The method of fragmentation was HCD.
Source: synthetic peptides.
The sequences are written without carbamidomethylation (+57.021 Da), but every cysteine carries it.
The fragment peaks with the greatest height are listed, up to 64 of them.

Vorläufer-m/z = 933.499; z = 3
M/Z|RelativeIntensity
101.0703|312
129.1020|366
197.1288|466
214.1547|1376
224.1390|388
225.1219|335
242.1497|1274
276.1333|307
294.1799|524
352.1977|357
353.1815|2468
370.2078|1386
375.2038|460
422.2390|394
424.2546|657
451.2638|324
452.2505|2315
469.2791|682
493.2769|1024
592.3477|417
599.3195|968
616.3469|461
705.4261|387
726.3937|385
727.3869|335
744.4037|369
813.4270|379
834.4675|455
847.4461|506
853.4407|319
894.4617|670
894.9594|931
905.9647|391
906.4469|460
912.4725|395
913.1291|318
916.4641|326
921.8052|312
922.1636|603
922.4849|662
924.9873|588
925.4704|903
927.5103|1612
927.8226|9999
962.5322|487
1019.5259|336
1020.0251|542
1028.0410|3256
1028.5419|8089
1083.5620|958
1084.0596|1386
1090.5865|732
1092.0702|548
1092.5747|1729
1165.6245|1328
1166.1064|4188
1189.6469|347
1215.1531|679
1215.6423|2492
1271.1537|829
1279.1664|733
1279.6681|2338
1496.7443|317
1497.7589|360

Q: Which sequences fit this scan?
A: QLQVFQPAVYKCFVQQELVAQFK - 99%

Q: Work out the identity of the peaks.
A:
* 101.0703 = a1
* 129.1020 = y1-18
* 214.1547 = a2
* 224.1390 = b2-18
* 225.1219 = b2-17
* 242.1497 = b2
* 276.1333 = int FQ
* 294.1799 = y2
* 352.1977 = b3-18
* 353.1815 = b3-17
* 370.2078 = b3
* 375.2038 = int QVF
* 422.2390 = y3
* 451.2638 = b4-18
* 452.2505 = b4-17
* 469.2791 = b4
* 493.2769 = y4
* 592.3477 = y5
* 599.3195 = b5-17
* 616.3469 = b5
* 705.4261 = y6
* 726.3937 = b6-18
* 727.3869 = b6-17
* 744.4037 = b6
* 834.4675 = y7
* 894.4617 = y14^2
* 894.9594 = y14^2 13C
* 927.8226 = p-17^3
* 962.5322 = y8
* 1019.5259 = y17-17^2
* 1020.0251 = y17-17^2 13C
* 1028.0410 = y17^2
* 1083.5620 = y18-17^2
* 1084.0596 = y18-17^2 13C
* 1090.5865 = y9
* 1092.0702 = y18^2
* 1189.6469 = y10
* 1215.1531 = y20^2
* 1279.1664 = y21^2
* 1496.7443 = y12
* 1497.7589 = y12 13C

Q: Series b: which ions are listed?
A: b2, b3, b4, b5 and b6.

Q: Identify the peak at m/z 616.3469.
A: m/z 616.3469 is b5: the first 5 residues (QLQVF), charge 1+.

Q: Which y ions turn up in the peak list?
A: y2, y3, y4, y5, y6, y7, y8, y9, y10, y12, y14, y17, y18, y20 and y21.